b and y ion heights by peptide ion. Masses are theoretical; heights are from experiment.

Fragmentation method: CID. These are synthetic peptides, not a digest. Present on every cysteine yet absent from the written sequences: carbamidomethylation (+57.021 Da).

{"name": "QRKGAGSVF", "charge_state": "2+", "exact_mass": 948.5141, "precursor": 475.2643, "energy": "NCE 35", "x": [166.086, 265.155, 285.167, 299.675, 333.184, 343.191, 352.187, 392.725, 409.208, 411.235, 413.262, 470.283, 480.245, 537.267, 541.320, 598.342, 665.362, 685.374, 784.442, 821.463], "relInt": [24, 22, 14, 5, 3, 8, 16, 100, 8, 7, 15, 3, 1, 4, 15, 17, 22, 16, 12, 2], "annotation": ["y1", "y2", "b2", "b6^2", "y7^2", "b7^2", "y3", "b8^2", "y4", "y8^2", "b3", "b4", "y5", "y6", "b5", "b6", "y7", "b7", "b8", "y8"]}

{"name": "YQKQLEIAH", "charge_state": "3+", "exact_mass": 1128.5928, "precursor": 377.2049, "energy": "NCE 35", "x": [114.061, 156.077, 227.114, 235.124, 292.129, 331.187, 340.198, 355.695, 395.708, 419.743, 420.224, 452.250, 469.241, 483.772, 548.283, 582.325, 661.367, 710.383, 790.409, 838.478], "relInt": [1, 41, 8, 1, 26, 8, 28, 15, 6, 100, 100, 5, 22, 14, 7, 7, 1, 2, 1, 1], "annotation": ["y2^2", "y1", "y2", "y4^2", "b2", "b5^2", "y3", "y6^2", "b6^2", "y7^2", "b3", "b7^2", "y4", "y8^2", "b4", "y5", "b5", "y6", "b6", "y7"]}

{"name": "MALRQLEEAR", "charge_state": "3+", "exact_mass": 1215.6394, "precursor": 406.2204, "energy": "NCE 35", "x": [175.119, 188.103, 203.085, 236.639, 246.156, 252.624, 300.668, 309.166, 316.169, 357.210, 373.196, 375.199, 421.731, 451.246, 472.270, 486.253, 504.241, 507.788, 543.307, 600.329, 617.325, 713.413, 745.384, 842.455, 971.498], "relInt": [14, 1, 12, 1, 7, 1, 2, 2, 2, 7, 1, 10, 6, 13, 2, 3, 13, 85, 100, 3, 2, 2, 1, 1, 1], "annotation": ["y1", "y3^2", "b2", "b4^2", "y2", "y4^2", "b5^2", "y5^2", "b3", "b6^2", "y6^2", "y3", "b7^2", "y7^2", "b4", "b8^2", "y4", "y8^2", "y9^2", "b5", "y5", "b6", "y6", "b7", "b8"]}

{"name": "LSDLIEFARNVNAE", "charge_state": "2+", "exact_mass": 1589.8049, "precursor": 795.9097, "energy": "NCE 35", "x": [316.150, 333.140, 387.199, 429.234, 432.209, 460.733, 523.287, 525.254, 542.318, 546.252, 580.309, 581.796, 629.843, 671.361, 695.852, 702.353, 722.383, 739.368, 773.390, 818.429, 889.467, 920.458, 1045.568, 1049.501, 1159.611, 1162.585, 1258.679, 1275.669, 1372.722, 1390.696, 1443.759, 1477.728], "relInt": [7, 10, 1, 8, 2, 1, 1, 1, 11, 5, 5, 1, 11, 8, 1, 24, 100, 1, 17, 7, 13, 20, 21, 33, 9, 9, 54, 1, 11, 1, 1, 1], "annotation": ["b3", "y3", "y7^2", "b4", "y4", "y8^2", "b9^2", "y9^2", "b5", "y5", "b10^2", "y10^2", "b11^2", "b6", "y12^2", "y6", "b13^2", "y13^2", "y7", "b7", "b8", "y8", "b9", "y9", "b10", "y10", "b11", "y11", "b12", "y12", "b13", "y13"]}

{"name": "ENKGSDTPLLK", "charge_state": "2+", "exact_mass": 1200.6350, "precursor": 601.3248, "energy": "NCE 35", "x": [244.093, 260.197, 286.194, 366.662, 372.188, 373.281, 387.224, 415.735, 429.209, 470.334, 471.730, 479.782, 516.241, 528.272, 536.803, 571.381, 631.268, 686.408, 732.316, 773.440, 829.369, 830.462, 942.453, 958.557, 1055.537, 1072.600], "relInt": [8, 7, 1, 1, 5, 3, 1, 4, 5, 22, 2, 60, 2, 7, 79, 97, 39, 10, 10, 14, 2, 100, 3, 11, 14, 2], "annotation": ["b2", "y2", "y5^2", "b7^2", "b3", "y3", "y7^2", "y8^2", "b4", "y4", "b9^2", "y9^2", "b5", "b10^2", "y10^2", "y5", "b6", "y6", "b7", "y7", "b8", "y8", "b9", "y9", "b10", "y10"]}

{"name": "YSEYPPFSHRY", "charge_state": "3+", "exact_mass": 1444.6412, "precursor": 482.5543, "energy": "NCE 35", "x": [182.081, 238.124, 251.103, 281.640, 338.182, 355.174, 380.145, 403.701, 452.227, 475.241, 533.759, 543.209, 562.273, 598.280, 632.791, 640.261, 641.796, 709.342, 737.314, 806.394, 884.383, 903.447, 971.415, 1066.510], "relInt": [1, 1, 20, 2, 2, 1, 5, 7, 100, 2, 38, 5, 8, 84, 8, 3, 63, 2, 3, 4, 1, 2, 1, 1], "annotation": ["y1", "y3^2", "b2", "y4^2", "y2", "y5^2", "b3", "y6^2", "y7^2", "y3", "y8^2", "b4", "y4", "y9^2", "b10^2", "b5", "y10^2", "y5", "b6", "y6", "b7", "y7", "b8", "y8"]}

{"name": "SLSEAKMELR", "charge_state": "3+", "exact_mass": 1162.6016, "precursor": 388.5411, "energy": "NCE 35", "x": [144.605, 175.119, 201.123, 209.126, 274.647, 288.155, 288.203, 338.694, 374.189, 374.213, 417.198, 417.246, 438.710, 438.734, 488.235, 495.252, 538.792, 548.286, 616.330, 676.381, 747.371, 747.418, 876.413, 876.461], "relInt": [1, 4, 100, 1, 7, 21, 21, 3, 60, 60, 9, 9, 13, 13, 6, 1, 15, 8, 1, 8, 1, 1, 1, 1], "annotation": ["y2^2", "y1", "b2", "y3^2", "y4^2", "b3", "y2", "y5^2", "b7^2", "y6^2", "b4", "y3", "b8^2", "y7^2", "b5", "b9^2", "y9^2", "y4", "b6", "y5", "b7", "y6", "b8", "y7"]}

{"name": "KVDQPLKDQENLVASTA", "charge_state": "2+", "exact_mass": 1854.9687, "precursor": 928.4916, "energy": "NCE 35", "x": [278.135, 343.198, 349.172, 448.240, 471.256, 561.324, 568.309, 588.299, 591.312, 648.333, 675.367, 681.393, 693.367, 704.875, 754.409, 757.396, 789.928, 804.410, 809.488, 814.910, 833.444, 864.444, 883.968, 932.468, 1047.495, 1052.573, 1175.590, 1181.616, 1288.674, 1295.659, 1385.727, 1408.743, 1507.812, 1513.786, 1578.849, 1628.813, 1727.881], "relInt": [1, 7, 1, 1, 7, 1, 2, 3, 2, 2, 2, 12, 2, 6, 35, 3, 42, 3, 11, 1, 26, 12, 100, 1, 2, 4, 3, 9, 1, 3, 11, 10, 8, 5, 1, 2, 1], "annotation": ["y3", "b3", "y4", "y5", "b4", "y6", "b5", "y11^2", "b10^2", "b11^2", "y7", "b6", "y13^2", "b12^2", "b13^2", "y14^2", "b14^2", "y8", "b7", "y15^2", "b15^2", "y16^2", "b16^2", "y9", "y10", "b9", "y11", "b10", "y12", "b11", "y13", "b12", "b13", "y14", "b14", "y15", "y16"]}